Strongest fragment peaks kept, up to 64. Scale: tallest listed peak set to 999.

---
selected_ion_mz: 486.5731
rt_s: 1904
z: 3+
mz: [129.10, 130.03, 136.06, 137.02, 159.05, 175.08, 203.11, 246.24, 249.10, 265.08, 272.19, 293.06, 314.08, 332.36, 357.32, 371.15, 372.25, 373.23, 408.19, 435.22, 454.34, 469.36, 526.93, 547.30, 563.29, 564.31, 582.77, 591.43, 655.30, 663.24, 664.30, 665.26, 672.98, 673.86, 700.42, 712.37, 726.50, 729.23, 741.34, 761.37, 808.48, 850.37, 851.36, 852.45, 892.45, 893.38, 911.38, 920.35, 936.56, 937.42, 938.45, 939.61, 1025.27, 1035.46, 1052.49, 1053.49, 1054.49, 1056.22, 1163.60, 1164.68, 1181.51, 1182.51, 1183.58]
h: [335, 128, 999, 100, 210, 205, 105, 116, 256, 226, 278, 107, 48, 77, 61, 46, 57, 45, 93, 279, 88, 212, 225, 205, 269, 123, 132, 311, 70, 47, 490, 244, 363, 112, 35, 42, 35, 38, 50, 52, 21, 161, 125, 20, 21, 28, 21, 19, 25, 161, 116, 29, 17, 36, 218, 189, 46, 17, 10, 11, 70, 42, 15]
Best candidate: IYEDSWTKYPR (confidence 99%)
Mods: none; Calculated mass: 1456.6987 Da; Bond coverage: 10 of 10; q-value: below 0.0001; Measured neutral mass: 1456.697 Da; Stretches of unproven order: none
Fragment matches:
Imm-Y: 136.06
Imm-W: 159.05
y1: 175.08
a2: 249.10
y2: 272.19
y3: 435.22
y7²⁺: 469.36
y8²⁺: 526.93
y4: 563.29
y4 M+1: 564.31
y9-NH3²⁺ or y9-H2O²⁺: 582.77
y9²⁺: 591.43
y5: 664.30
y5 M+1: 665.26
y10²⁺: 672.98
y6: 850.37
y7: 937.42
y7 M+1: 938.45
y8-NH3: 1035.46
y8: 1052.49
y9: 1181.51
y9 M+1: 1182.51

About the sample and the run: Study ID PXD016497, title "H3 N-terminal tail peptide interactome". Sample species: Xenopus laevis. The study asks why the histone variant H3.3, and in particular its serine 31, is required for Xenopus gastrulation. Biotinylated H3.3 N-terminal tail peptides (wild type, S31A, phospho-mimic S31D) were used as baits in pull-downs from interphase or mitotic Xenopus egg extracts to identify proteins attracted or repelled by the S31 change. The sample: material: egg extract; extract: biotinylated H3.3 N-terminal tail peptide pull-down, streptavidin beads. enzyme=trypsin. Recorded with HCD fragmentation (instrument: Orbitrap Fusion). Low-resolution MS/MS; allow 0.5 m/z on fragment masses.